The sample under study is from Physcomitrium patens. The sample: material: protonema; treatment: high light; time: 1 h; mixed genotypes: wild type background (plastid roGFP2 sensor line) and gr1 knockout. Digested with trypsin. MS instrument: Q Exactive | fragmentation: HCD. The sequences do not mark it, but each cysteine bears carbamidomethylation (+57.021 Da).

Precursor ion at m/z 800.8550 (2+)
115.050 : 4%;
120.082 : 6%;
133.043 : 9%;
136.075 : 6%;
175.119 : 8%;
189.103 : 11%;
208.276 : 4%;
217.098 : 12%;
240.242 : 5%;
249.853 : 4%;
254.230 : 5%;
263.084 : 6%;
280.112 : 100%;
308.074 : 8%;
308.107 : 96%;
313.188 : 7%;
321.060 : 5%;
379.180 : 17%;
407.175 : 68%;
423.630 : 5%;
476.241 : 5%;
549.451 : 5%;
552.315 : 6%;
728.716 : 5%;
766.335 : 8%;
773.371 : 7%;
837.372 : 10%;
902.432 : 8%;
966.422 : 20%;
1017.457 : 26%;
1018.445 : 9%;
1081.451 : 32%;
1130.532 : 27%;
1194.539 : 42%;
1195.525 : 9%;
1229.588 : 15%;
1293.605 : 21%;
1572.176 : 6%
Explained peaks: 175.119 y1 +R, 766.335 y6, 837.372 y7 +A, 966.422 y8 +E, 1081.451 y9 +D, 1194.539 y10 +L, 1293.605 y11 +V, 308.107 b2 +CF, 407.175 b3 +V, 1017.457 y9-64, 1130.532 y10-64, 133.043 a1, 280.112 a2, 379.180 a3, 120.082 F immonium
Peptide matches:
1. CFVLDEADEM[+15.9949]LSR (0.99)
Modifications: oxidation on M10
Formula: C66H105N17O25S2
Precursor error: +2.8 ppm
Share of listed intensity explained: 76%
Bond coverage: 7 of 12
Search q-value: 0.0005
Residues the ladder does not order: C1-F2, D8-S12